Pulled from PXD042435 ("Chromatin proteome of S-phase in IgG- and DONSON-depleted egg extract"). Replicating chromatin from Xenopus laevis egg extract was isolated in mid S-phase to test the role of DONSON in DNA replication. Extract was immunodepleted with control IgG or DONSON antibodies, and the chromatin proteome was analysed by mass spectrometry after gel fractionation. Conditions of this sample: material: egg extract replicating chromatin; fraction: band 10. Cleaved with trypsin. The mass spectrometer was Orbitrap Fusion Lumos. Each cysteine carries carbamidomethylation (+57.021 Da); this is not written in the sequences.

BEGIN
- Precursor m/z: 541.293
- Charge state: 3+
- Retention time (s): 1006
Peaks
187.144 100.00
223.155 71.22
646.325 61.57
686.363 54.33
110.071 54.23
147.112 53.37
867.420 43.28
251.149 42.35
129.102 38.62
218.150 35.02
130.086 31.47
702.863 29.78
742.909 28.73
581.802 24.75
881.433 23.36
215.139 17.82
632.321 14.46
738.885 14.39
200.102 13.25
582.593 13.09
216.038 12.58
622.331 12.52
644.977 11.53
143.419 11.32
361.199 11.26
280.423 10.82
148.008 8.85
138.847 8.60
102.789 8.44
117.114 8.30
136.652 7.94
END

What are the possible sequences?
HIQLAVRNDDELAK
P(correct): 99%

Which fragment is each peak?
mz,ion
223.155,a2
646.325,b11^2
686.363,y12^2
110.071,immonium H
147.112,y1
251.149,b2
129.102,y1-18
218.150,y2
130.086,y1-17
702.863,b12^2
742.909,y13^2
581.802,b10^2
622.331,y11^2
361.199,b3-18

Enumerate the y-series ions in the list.
y1, y2, y11, y12 and y13.